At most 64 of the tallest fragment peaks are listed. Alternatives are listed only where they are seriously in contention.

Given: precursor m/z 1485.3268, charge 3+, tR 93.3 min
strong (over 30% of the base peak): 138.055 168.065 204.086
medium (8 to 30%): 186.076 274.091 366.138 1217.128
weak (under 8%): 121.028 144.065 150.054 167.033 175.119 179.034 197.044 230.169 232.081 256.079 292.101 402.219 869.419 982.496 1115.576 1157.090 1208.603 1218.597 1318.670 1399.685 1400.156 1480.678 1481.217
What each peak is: none
Top hit: no reliable match

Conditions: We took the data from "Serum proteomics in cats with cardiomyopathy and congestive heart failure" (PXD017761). The sample is from Felis catus. Conditions of this sample: material: serum. Digestion: trypsin. Instrument | Q Exactive.